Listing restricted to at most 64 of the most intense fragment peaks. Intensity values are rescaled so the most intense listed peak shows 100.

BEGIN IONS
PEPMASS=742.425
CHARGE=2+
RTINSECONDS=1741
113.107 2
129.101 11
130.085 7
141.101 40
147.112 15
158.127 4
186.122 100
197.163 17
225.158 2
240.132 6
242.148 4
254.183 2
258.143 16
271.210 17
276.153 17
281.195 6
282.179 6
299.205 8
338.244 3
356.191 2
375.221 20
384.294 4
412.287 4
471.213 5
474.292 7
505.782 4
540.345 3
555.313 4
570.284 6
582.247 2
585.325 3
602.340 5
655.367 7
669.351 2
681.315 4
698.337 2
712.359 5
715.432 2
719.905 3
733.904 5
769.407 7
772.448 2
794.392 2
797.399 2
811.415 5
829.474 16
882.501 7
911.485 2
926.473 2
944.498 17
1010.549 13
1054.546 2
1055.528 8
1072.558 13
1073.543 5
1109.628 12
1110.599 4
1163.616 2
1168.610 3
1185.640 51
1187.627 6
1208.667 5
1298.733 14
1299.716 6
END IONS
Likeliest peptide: (cam)-KILQDGGLQVVEK
Probability correct: 0.65
Not ruled out: K(cam)ILQDGGLQVVEK [0.20]
Too few site-determining ions to place the modification firmly.
From protein: D-3-phosphoglycerate dehydrogenase (PHGDH, O43175) | Position in protein: 21-33 | Protein's organism: Homo sapiens
Fragment annotation, taking the likeliest candidate:
y(1)-H2O 129.101
y(1)-NH3 130.085
y(1) 147.112
a(1) 158.127
b(1) 186.122
internal-LQ 242.148
y(2)-H2O 258.143
a(2) 271.210
y(2) 276.153
b(2)-H2O 281.195
b(2)-NH3 282.179
b(2) 299.205
internal-GGLQ 356.191
y(3) 375.221
a(3) 384.294
b(3) 412.287
y(4) 474.292
b(9)++ 505.782
b(4) 540.345
b(10)++ 555.313
y(5)-NH3 585.325
y(5) 602.340
b(5) 655.367
y(6) 715.432
precursor-NH3++ 733.904
b(7) 769.407
y(7) 772.448
y(8) 829.474
b(8) 882.501
y(9)-H2O 926.473
y(9) 944.498
b(9) 1010.549
y(10)-H2O 1054.546
y(10)-NH3 1055.528
y(10) 1072.558
b(10) 1109.628
y(11)-NH3 1168.610
y(11) 1185.640
y(12) 1298.733

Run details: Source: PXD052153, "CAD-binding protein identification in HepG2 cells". The sample was prepared from Homo sapiens. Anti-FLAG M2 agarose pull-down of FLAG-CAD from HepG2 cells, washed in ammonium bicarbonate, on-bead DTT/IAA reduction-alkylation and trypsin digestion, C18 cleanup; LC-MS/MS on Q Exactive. Experimental condition: strain: HepG2; material: cell lysate; genotype: stable expression of FLAG-tagged CAD; treatment: pull-down with bait FLAG-CAD; extract: anti-FLAG M2 affinity purification, on-bead tryptic digest. The digestion used trypsin. Spectra were acquired by HCD fragmentation; the instrument was Q Exactive.